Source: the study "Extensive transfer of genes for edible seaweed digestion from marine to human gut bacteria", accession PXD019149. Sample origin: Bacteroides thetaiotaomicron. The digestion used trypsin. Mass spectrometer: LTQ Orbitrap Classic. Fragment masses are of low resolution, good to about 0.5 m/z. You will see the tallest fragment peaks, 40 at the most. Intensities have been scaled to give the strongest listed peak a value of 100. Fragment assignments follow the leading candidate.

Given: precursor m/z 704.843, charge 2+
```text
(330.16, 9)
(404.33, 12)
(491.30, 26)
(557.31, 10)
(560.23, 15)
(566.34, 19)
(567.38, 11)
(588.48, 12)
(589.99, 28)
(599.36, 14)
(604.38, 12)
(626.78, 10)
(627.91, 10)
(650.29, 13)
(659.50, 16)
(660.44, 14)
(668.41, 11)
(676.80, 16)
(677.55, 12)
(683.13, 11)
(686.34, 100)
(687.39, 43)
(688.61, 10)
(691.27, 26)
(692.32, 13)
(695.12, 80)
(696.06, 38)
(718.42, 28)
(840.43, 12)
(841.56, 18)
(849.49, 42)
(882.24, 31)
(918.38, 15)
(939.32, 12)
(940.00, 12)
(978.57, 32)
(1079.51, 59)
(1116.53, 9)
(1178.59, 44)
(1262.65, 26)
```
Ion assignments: y4 = 404.33; y5 = 491.30; y6 = 604.38; y7 = 718.42; y8 = 849.49; y9 = 978.57; y10 = 1079.51; y11 = 1178.59; y11^2 = 589.99; b3 = 330.16; b5 = 560.23; b6 = 691.27; b8 = 918.38; b12 = 1262.65; b10-H2O = 1116.53; b6+i = 692.32
First choice: MVVTEMNLSEGAK
Certainty: 0.99
PTMs: none
Chemical formula: C58H101N15O21S2
Explained intensity: 43%
Measured neutral mass: 1407.671 Da